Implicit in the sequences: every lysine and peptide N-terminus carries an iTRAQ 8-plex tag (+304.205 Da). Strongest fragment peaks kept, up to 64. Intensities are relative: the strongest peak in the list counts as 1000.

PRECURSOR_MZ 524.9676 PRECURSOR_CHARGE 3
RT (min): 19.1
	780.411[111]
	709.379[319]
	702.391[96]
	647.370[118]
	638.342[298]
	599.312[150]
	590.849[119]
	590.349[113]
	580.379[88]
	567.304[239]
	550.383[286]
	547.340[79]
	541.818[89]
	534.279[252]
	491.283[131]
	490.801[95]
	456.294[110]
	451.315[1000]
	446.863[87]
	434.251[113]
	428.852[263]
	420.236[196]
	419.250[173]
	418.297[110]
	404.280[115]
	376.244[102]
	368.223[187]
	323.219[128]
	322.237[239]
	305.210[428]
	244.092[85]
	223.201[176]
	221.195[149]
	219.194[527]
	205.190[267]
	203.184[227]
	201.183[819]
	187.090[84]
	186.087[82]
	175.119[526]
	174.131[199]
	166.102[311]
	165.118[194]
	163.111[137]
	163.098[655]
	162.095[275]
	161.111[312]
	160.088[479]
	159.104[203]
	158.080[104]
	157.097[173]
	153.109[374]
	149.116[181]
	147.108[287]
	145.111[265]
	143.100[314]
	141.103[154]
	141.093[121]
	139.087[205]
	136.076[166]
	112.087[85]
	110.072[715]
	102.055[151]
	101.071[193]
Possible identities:
- FDAAANEVK, probability 0.90
Elemental formula: C56[13C]14H113N17[15N]2O21
Calculated monoisotopic mass: 1571.8769 Da
Mass error: +2.6 ppm
Bond coverage: 6 of 8
Source protein: Acyl-CoA-binding protein (A0A3Q1ENG8)
Location: 8-16
Protein's organism: Acanthochromis polyacanthus
Observed mass: 1571.881 Da
Marked peaks: 102.055 imm E; 305.210 cleaved tag; 451.315 y1; 550.383 y2; 567.304 b2; 638.342 b3; 709.379 b4; 780.411 b5

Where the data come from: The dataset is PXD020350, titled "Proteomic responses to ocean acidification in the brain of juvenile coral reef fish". Sample: Acanthochromis polyacanthus. Conditions of this sample: material: whole brain; time: juvenile, 5 weeks old; extract: protein, tryptic peptides, SCX fractionated; mixed channels: control and elevated CO2 (short-term, long-term, inter-generational) for sensitive and tolerant parental phenotypes. The proteins underwent trypsin digestion. Measurements were performed with Q Exactive HF as the instrument.